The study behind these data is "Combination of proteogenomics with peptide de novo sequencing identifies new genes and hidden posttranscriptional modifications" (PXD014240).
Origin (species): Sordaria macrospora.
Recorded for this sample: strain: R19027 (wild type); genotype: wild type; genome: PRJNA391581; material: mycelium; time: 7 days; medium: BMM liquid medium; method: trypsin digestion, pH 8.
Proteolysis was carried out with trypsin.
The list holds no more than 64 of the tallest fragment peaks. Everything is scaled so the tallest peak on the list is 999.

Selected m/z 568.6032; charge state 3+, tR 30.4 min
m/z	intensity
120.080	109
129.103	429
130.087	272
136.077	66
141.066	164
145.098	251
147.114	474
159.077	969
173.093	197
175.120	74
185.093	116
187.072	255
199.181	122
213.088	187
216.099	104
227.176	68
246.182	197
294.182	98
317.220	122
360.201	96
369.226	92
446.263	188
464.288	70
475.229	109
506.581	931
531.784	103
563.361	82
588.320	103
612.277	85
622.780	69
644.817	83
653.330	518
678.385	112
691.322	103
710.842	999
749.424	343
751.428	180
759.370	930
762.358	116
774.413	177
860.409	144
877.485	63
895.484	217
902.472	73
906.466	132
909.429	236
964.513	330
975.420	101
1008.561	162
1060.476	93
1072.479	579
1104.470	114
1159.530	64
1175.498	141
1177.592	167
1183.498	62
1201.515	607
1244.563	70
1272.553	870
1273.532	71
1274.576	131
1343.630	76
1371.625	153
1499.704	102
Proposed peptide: DAPDQDRPTFDEAVK 99%
Theoretical neutral mass: 1702.7798 Da
Error: +4.6 ppm
Bonds covered: 10 of 14
Protein: Alpha-mannosidase (SMACR_00353, A0A8S8ZHH8)
Position in protein: 70-84
Termini: one end was not made by the enzyme
Matched peaks:
120.080	109	Imm-F
129.103	429	y1-18
130.087	272	y1-17
136.077	66	none
141.066	164	none
145.098	251	none
147.114	474	y1
159.077	969	a2
173.093	197	none
175.120	74	none
185.093	116	none
187.072	255	b2
199.181	122	none
213.088	187	none
216.099	104	none
227.176	68	none
246.182	197	y2
294.182	98	none
317.220	122	y3
360.201	96	none
369.226	92	none
446.263	188	y4
464.288	70	none
475.229	109	none
506.581	931	y13^3
531.784	103	y9^2
563.361	82	none
588.320	103	none
612.277	85	internal PDQDR
622.780	69	none
644.817	83	y11-17^2
653.330	518	y11^2
678.385	112	none
691.322	103	none
710.842	999	y12^2
749.424	343	none
751.428	180	none
759.370	930	y13^2
762.358	116	none
774.413	177	none
860.409	144	none
877.485	63	none
895.484	217	none
902.472	73	none
906.466	132	y8
909.429	236	none
964.513	330	none
975.420	101	none
1008.561	162	none
1060.476	93	none
1072.479	579	none
1104.470	114	none
1159.530	64	none
1175.498	141	none
1177.592	167	y10
1183.498	62	none
1201.515	607	none
1244.563	70	none
1272.553	870	none
1273.532	71	none
1274.576	131	none
1343.630	76	none
1371.625	153	none
1499.704	102	none